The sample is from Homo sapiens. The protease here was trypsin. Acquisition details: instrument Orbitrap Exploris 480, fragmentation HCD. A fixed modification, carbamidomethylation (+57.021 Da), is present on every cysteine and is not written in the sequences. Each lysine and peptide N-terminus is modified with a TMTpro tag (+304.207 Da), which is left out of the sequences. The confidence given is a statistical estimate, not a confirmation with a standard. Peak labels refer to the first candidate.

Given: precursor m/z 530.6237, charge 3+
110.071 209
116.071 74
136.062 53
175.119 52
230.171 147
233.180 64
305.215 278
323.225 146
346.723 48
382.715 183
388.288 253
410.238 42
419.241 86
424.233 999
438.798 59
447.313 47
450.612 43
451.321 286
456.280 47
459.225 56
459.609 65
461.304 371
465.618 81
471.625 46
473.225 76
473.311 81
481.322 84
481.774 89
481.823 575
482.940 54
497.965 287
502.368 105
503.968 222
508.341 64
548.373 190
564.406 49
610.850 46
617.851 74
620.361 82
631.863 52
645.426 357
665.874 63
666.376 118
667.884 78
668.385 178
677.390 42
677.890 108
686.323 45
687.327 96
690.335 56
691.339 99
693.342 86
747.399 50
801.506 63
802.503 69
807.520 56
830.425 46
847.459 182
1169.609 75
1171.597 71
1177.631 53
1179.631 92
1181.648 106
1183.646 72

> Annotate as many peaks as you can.
116.071: y1
548.373: y2
645.426: y3
382.715: b4++
473.225: b5++
747.399: b4-NH3
847.459: b5-H3PO4
424.233: b5-H3PO4++
497.965: parent-H3PO4+++
305.215: tag ion

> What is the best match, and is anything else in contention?
STRDT(ph)PKP (prob. 95%)

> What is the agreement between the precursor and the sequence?
Theoretical m/z 530.6230; mass error +1.4 ppm.

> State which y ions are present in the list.
y1, y2 and y3.

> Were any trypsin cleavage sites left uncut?
1, on the C-terminal side of R3.